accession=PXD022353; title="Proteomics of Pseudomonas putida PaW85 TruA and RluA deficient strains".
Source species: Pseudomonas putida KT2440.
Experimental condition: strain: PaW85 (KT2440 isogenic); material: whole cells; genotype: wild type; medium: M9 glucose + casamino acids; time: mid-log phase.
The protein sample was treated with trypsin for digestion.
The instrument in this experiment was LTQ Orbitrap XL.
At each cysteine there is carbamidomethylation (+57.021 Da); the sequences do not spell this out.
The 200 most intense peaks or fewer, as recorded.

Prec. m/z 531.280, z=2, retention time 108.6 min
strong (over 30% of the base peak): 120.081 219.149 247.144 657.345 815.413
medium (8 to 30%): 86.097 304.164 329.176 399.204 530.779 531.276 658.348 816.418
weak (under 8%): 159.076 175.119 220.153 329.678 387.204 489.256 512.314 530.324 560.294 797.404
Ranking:
1) FVGTPAGAWR (99%)
PTMs: none
Formula: C50H72N14O12
Monoisotopic mass: 1060.5454 Da
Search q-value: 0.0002
From protein: Histidinol-phosphatase (PP_3157, Q88I44)
Location: 131-140
Species: Pseudomonas putida
Residues the ladder does not order: F1-V2, G7-W9
Peak identities: 219.15 a2 | 120.08 imm. F | 657.35 y6 | 815.41 y8 | 247.14 b2 | 658.35 y6 13C | 816.42 y8 13C | 531.28 parent++ | 329.18 y6++ | 304.16 b3 | 399.20 y8-H2O++ | 797.40 y8-H2O | 220.15 a2 13C | 175.12 y1 | 159.08 internal GT | 489.26 y4 | 560.29 y5 | 329.68 y6++ 13C | 387.20 b4-H2O